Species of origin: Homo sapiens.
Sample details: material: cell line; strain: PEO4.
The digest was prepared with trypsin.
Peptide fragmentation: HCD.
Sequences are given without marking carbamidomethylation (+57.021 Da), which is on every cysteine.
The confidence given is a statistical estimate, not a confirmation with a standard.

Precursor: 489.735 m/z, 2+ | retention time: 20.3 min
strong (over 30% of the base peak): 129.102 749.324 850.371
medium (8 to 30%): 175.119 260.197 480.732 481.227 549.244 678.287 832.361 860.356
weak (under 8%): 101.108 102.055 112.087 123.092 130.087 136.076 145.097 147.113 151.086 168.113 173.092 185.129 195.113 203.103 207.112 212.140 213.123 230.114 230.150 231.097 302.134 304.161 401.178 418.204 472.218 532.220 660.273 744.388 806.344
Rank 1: KTAEMNER, firm
Modifications: none
Molecular formula: C38H67N13O15S
Calculated mass: 977.4600 Da
Explained intensity: 66%
Bonds covered: 7 of 7
Order taken from the database: none
Assignments: 101.108 a1 | 102.055 immonium E | 112.087 immonium R-NH3 | 145.097 int. TA-CO | 173.092 int. TA | 175.119 y1 | 212.140 b2-H2O | 213.123 b2-NH3 | 230.150 b2 | 302.134 int. TAE | 304.161 y2 | 401.178 y3-NH3 | 418.204 y3 | 480.732 precursor-H2O(2+) | 481.227 precursor-NH3(2+) | 532.220 y4-NH3 | 549.244 y4 | 660.273 y5-H2O | 678.287 y5 | 749.324 y6 | 832.361 y7-H2O | 850.371 y7